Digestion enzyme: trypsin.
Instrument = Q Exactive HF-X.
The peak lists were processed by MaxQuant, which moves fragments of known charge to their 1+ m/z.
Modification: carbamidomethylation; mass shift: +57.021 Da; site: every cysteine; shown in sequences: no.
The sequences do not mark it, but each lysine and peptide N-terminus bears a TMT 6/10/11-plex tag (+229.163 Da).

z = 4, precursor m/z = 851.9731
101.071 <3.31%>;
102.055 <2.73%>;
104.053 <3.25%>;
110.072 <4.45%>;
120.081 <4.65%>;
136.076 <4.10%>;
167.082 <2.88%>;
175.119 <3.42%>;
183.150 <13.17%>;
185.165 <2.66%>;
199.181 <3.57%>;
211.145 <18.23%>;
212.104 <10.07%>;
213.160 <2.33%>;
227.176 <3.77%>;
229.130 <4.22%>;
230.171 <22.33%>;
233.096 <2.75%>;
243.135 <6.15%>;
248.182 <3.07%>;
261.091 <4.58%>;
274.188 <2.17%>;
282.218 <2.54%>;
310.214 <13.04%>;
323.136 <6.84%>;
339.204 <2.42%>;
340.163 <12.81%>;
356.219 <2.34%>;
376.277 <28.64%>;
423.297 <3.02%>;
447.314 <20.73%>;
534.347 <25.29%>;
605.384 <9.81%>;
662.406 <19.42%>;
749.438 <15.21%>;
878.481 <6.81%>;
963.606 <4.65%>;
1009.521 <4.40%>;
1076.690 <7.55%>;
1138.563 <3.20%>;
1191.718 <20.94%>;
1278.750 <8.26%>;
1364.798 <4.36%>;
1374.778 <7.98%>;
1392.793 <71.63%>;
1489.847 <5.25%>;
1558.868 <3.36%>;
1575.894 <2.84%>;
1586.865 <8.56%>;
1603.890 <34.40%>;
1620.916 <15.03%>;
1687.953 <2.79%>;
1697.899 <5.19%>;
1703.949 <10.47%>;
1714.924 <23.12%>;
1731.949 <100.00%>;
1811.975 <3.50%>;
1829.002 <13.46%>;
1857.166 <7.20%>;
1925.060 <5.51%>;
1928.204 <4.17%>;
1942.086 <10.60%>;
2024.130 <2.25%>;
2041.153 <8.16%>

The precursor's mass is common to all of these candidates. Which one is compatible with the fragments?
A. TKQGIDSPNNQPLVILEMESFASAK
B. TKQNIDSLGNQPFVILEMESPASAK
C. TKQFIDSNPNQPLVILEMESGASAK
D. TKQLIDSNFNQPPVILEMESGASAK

The answer is C. b and y ion matches: 4 for A, 4 for B, 20 for C and 11 for D.

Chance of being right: 0.99
Fragment assignments:
* 101.071 = immonium Q
* 102.055 = immonium E
* 104.053 = immonium M
* 120.081 = immonium F
* 183.150 = internal-PL-CO
* 185.165 = internal-LV-CO
* 199.181 = internal-IL-CO
* 211.145 = internal-PL
* 212.104 = internal-NP
* 213.160 = internal-LV
* 227.176 = internal-IL
* 230.171 = tag ion
* 233.096 = internal-EM-CO
* 243.135 = internal-LE
* 261.091 = internal-EM
* 310.214 = internal-PLV
* 339.204 = internal-QPL
* 340.163 = internal-PNQ
* 356.219 = internal-ILE
* 376.277 = y1
* 423.297 = internal-PLVI
* 447.314 = y2
* 534.347 = y3
* 605.384 = y4
* 662.406 = y5
* 749.438 = y6
* 878.481 = y7
* 963.606 = b4
* 1009.521 = y8
* 1076.690 = b5
* 1138.563 = y9
* 1191.718 = b6
* 1278.750 = b7
* 1364.798 = a8
* 1374.778 = b8-H2O
* 1392.793 = b8
* 1489.847 = b9
* 1558.868 = y13-H2O
* 1575.894 = a10
* 1586.865 = b10-NH3
* 1603.890 = b10
* 1703.949 = a11
* 1714.924 = b11-NH3
* 1731.949 = b11
* 1811.975 = b12-NH3
* 1829.002 = b12
* 1925.060 = b13-NH3
* 1942.086 = b13
* 2024.130 = b14-NH3
* 2041.153 = b14